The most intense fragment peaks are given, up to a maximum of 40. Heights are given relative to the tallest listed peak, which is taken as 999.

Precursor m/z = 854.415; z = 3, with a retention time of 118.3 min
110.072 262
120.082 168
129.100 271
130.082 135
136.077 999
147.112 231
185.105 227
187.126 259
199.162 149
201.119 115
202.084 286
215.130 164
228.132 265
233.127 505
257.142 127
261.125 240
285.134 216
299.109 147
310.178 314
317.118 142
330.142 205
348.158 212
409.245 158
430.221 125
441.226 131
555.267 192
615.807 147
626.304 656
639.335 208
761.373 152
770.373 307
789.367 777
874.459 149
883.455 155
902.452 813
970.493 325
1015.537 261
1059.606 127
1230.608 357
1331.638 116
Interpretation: HFGVNAYLINSDPYSIMTEVYK (99%)
Calculated mass: 2560.2308 Da
Backbone bonds with an ion: 15 of 21
Protein match: Peptidase C1A papain C-terminal domain-containing protein (KY290_015923, A0ABQ7VTT6)
Taxon: Solanum tuberosum
Residues whose order the peaks leave open: H1-F2, G3-V4, N10-D12, P13-Y14, T18-E19
Interpreted peaks:
110.072 → immonium H
120.082 → immonium F
136.077 → immonium Y
147.112 → y1
202.084 → internal-NS
233.127 → internal-PY-CO
257.142 → a2
261.125 → internal-PY
285.134 → b2
310.178 → y2
348.158 → internal-PYS
409.245 → y3
441.226 → b4
555.267 → b5
615.807 → y10^2
626.304 → b6
639.335 → y5
761.373 → a7
770.373 → y6
789.367 → b7
874.459 → a8
883.455 → y7
902.452 → b8
970.493 → y8
1015.537 → b9
1230.608 → y10
1331.638 → b12

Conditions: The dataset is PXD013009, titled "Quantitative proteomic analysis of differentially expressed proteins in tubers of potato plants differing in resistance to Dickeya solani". Sample source (organism): Solanum tuberosum. Conditions of this sample: material: tuber tissue. Proteolytic enzyme: trypsin. The mass spectrometer used for acquisition was Q Exactive.